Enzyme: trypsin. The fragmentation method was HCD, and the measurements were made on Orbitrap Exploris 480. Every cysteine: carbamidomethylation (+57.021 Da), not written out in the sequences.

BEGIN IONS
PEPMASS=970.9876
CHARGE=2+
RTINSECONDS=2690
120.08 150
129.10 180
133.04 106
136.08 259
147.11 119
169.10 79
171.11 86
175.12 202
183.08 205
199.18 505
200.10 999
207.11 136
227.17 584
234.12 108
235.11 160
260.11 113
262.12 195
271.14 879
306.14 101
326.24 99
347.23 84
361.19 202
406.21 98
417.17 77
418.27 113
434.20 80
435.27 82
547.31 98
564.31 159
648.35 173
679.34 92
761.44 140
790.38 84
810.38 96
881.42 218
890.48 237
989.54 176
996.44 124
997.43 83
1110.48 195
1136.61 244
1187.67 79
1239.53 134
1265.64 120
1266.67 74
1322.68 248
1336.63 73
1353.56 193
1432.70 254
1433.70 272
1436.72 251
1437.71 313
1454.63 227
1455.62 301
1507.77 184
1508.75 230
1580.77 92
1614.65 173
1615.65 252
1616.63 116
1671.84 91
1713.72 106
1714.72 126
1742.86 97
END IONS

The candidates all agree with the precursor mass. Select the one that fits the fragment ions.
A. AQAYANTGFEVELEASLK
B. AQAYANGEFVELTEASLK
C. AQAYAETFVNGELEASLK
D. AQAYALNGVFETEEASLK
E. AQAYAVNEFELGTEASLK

Answer: B
Matched ions (b and y): 10 for A, 15 for B, 9 for C, 10 for D and 10 for E.

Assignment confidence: 99%
Annotation: 120.08 [Imm-F], 129.10 [y1-H2O], 136.08 [Imm-Y], 147.11 [y1], 183.08 [b2-NH3], 200.10 [b2], 271.14 [b3], 306.14 [int(AYA)], 347.23 [y3], 406.21 [a4], 417.17 [b4-NH3], 418.27 [y4], 434.20 [b4], 547.31 [y5], 648.35 [y6], 761.44 [y7], 890.48 [y8], 989.54 [y9], 1136.61 [y10], 1322.68 [y12], 1436.72 [y13], 1507.77 [y14]
Looks chimeric with: LIVCTNENDAMDEFLR/2 at m/z 970.44, with 175.12 [y1], 227.17 [b2], 326.24 [b3], 435.27 [y3], 564.31 [y4], 679.34 [y5], 810.38 [y6], 881.42 [y7], 996.44 [y8], 1110.48 [y9], 1239.53 [y10], 1353.56 [y11], 1614.65 [y13], 1713.72 [y14]